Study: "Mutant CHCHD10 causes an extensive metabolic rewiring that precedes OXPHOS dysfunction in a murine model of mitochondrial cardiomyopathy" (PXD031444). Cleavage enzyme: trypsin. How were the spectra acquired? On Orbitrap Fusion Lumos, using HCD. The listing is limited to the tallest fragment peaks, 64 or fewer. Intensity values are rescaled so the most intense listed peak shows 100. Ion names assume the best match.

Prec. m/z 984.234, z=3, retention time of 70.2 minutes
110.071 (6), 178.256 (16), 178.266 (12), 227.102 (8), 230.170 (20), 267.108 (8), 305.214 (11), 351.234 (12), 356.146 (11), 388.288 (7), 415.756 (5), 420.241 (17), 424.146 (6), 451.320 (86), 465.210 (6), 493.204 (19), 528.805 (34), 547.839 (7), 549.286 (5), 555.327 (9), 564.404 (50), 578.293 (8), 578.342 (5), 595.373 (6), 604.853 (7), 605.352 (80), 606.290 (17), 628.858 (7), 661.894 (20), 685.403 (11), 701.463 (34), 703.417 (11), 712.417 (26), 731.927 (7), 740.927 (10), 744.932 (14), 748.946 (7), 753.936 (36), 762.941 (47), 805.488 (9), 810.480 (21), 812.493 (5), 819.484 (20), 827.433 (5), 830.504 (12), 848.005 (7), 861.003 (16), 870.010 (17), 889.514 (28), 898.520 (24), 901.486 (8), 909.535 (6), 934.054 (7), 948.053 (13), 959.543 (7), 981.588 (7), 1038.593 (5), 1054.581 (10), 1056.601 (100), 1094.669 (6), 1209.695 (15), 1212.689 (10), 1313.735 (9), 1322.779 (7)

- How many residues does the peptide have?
  18 residues.

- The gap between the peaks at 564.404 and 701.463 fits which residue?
  Difference 137.059, in line with histidine (H) (residue mass 137.059).

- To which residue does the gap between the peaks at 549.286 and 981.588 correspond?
  They sit 432.302 apart, and that matches lysine (K) with a TMTpro tag (residue mass 432.302).

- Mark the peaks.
  immonium H (110.07) | internal PE (227.10) | internal EH (267.11) | tag ion (305.21) | y_3++ (351.23) | internal PEE (356.15) | y_4++ (415.76) | b_1+ (420.24) | y_1+ (451.32) | internal PEEH (493.20) | y_6++ (528.81) | b_4++ (547.84) | b_2+ (549.29) | y_2+ (564.40) | y_7++ (578.34) | b_5++ (605.35) | internal PEEHI (606.29) | b_6++ (661.89) | y_3+ (701.46) | b_7-H2O++ (703.42) | b_7++ (712.42) | b_8-H2O++ (753.94) | b_8++ (762.94) | b_9-H2O++ (810.48) | y_4-H2O+ (812.49) | b_9++ (819.48) | y_4+ (830.50) | b_10-H2O++ (861.00) | b_10++ (870.01) | b_11-H2O++ (889.51) | b_11++ (898.52) | b_12++ (948.05) | y_5+ (959.54) | b_3+ (981.59) | y_6-H2O+ (1038.59) | y_6+ (1056.60) | b_4+ (1094.67) | b_5+ (1209.70) | y_8+ (1212.69) | y_9+ (1313.74) | b_6+ (1322.78)

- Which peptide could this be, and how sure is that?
  (+304.21)-DEK(+304.21)LDITTLTGVPEEHIK(+304.21) (prob. 99%)